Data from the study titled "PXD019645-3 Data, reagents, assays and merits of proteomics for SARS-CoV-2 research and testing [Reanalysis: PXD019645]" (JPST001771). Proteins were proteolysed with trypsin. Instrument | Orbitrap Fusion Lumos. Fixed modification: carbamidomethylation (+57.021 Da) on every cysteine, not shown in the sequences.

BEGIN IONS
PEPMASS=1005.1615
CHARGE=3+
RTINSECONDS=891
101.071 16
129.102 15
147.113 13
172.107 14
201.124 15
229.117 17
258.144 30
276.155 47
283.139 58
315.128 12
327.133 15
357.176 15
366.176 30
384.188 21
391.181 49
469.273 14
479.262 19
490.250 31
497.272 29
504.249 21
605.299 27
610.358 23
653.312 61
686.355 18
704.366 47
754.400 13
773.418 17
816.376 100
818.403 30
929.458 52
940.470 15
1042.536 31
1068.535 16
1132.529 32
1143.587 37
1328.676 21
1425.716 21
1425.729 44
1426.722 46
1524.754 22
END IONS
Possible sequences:
1) KM[+15.9949]DLTVNGEQLDLDPGQTLIYYVDEK (99%)
PTMs: oxidation on M2; Calculated monoisotopic mass: 3012.4638 Da; Explained intensity: 89%; Cleavages seen: 16 of 25; Neutral mass: 3012.463 Da; Order not fixed by the main ion series: K1-L4, G8-Q10, L11-D14, G16-Q17
Interpreted peaks: Q immonium = 101.07, y1-18 = 129.10, y1 = 147.11, internal TV = 201.12, internal DL = 229.12, y2-18 = 258.14, y2 = 276.16, internal PGQ = 283.14, internal GEQ = 315.13, internal YY = 327.13, internal QLD = 357.18, internal PGQT = 384.19, y3 = 391.18, y4 = 490.25, internal PGQTL = 497.27, b4 = 504.25, b5 = 605.30, internal PGQTLI = 610.36, y5 = 653.31, b6-18 = 686.36, b6 = 704.37, y6 = 816.38, b7 = 818.40, y7 = 929.46, b9-64 = 940.47, y8 = 1042.54, b10-64 = 1068.54, b10 = 1132.53, y9 = 1143.59, y11 = 1328.68, y12 = 1425.73, y12 13C = 1426.72, b14-64 = 1524.75